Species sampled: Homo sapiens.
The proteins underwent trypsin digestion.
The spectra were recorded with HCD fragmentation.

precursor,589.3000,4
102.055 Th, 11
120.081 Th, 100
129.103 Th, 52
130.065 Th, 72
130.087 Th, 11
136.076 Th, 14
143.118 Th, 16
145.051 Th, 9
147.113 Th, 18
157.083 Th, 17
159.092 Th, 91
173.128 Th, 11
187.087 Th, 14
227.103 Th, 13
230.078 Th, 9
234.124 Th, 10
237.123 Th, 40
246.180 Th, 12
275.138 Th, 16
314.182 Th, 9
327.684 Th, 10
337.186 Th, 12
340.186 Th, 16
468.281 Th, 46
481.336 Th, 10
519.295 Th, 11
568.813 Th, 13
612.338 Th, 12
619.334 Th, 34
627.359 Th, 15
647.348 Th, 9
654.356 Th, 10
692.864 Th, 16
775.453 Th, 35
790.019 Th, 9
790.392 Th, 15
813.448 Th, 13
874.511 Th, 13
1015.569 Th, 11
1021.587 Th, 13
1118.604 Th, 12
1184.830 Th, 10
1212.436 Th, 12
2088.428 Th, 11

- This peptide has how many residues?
  Length: 19 residues.

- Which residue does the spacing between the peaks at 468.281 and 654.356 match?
  The separation is 186.075, consistent with tryptophan (W) at residue mass 186.079.

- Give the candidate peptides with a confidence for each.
  KPELWSDNFTDFVKQC[Carbamidomethyl]LVK
Confidence in the match: near certain, 99%

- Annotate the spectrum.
  y1 at 147.113, y2 at 246.180, y4 at 519.295, y5 at 647.348, y6 at 775.453, y7 at 874.511, y8 at 1021.587, y9++ at 568.813, y10++ at 619.334, y11++ at 692.864, b4 at 468.281, b5 at 654.356, b5++ at 327.684, y1-H2O at 129.103, y1-NH3 at 130.087, y9-H2O at 1118.604, b3-H2O at 337.186, internal PE at 227.103, internal DN at 230.078, internal PEL at 340.186, immonium E at 102.055, immonium F at 120.081, immonium W at 159.092

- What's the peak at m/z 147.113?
  m/z 147.113, ion y1, the last residue (K), charge 1+.